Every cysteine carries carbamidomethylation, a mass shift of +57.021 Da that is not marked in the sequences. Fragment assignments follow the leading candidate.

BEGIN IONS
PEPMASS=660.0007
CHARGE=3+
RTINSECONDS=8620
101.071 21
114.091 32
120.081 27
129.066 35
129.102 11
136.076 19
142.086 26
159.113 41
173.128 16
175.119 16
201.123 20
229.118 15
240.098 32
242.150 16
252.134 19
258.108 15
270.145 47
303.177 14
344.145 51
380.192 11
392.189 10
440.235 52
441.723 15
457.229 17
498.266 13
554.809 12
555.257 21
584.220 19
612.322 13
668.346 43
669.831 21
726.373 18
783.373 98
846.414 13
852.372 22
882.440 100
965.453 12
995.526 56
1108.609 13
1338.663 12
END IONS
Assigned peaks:
175.119,y1 +R
303.177,y2 +Q
440.235,y3 +H
555.257,y4 +D
668.346,y5 +L
783.373,y6 +D
392.189,y6²⁺
882.440,y7 +V
441.723,y7²⁺
995.526,y8 +L
498.266,y8²⁺
1108.609,y9 +L
554.809,y9²⁺
612.322,y10²⁺ +D
1338.663,y11 +D
669.831,y11²⁺
726.373,y12²⁺ +L
142.086,b1 +[+27.9949]-L
270.145,b2 +Q
846.414,y14-NH3²⁺
252.134,b2-H2O
380.192,b3-H2O
852.372,b7-H2O
965.453,b8-H2O
114.091,a1
242.150,a2
201.123,LD-CO internal
229.118,LD internal
240.098,QE-H2O internal
258.108,QE internal
344.145,LDD internal
457.229,LDDL internal
101.071,Q immonium
Peptide: [+27.9949]-LQQELDDLLVDLDHQR
Confidence: 75%
Other contenders: something unlisted, 25%
Measured neutral mass: 1976.980 Da

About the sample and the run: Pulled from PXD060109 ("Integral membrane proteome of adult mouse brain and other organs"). Taxon: Mus musculus. Sample details: genotype: wild type; material: spleen; extract: integral membrane fraction (carbonate-extracted); time: adult. The peptides result from digestion with trypsin.